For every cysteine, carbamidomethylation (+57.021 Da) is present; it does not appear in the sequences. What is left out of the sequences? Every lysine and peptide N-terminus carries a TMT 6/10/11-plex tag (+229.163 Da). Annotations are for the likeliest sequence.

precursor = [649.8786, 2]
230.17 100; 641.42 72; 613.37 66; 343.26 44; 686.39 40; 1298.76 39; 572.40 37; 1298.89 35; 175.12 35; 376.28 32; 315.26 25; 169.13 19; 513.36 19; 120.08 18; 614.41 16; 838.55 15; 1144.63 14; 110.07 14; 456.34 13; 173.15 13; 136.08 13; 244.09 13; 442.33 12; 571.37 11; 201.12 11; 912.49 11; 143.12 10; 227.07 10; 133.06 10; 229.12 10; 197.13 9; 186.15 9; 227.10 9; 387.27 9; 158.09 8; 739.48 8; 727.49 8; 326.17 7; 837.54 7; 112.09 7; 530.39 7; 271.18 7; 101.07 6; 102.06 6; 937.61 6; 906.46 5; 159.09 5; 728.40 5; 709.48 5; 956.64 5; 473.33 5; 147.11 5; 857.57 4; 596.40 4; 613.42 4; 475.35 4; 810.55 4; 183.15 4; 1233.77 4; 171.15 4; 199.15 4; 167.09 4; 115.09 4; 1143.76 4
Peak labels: 102.06 imm(E), 112.09 imm(R-NH3), 158.09 y1-NH3, 175.12 y1, 230.17 cleaved tag, 271.18 y2-NH3, 315.26 a1, 326.17 internal PEV, 343.26 b1, 387.27 y3, 456.34 b2, 571.37 b3, 613.37 y5, 686.39 b4, 728.40 y6, 912.49 b6, 1298.76 parent
Suggested sequence: LLDDPEVLR [0.99]
Mods: only the fixed ones; Molecular formula: C55[13C]4H100N13[15N]O18; Calculated monoisotopic mass: 1297.7445 Da; Mass error: -1.4 ppm; Share of listed intensity explained: 45%; Bonds covered: 6 of 8; Source protein: Tetratricopeptide repeat protein (H16_B2203, Q0JZ39); Residues: 256-264; Precursor neutral mass: 1297.743 Da

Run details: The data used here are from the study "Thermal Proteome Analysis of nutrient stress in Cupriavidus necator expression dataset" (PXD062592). The sample was obtained from Cupriavidus necator H16. Recorded for this sample: strain: H16; material: cells. The proteins underwent trypsin digestion. Data acquired on Q Exactive. Note that fragments of known charge are reported as if singly charged.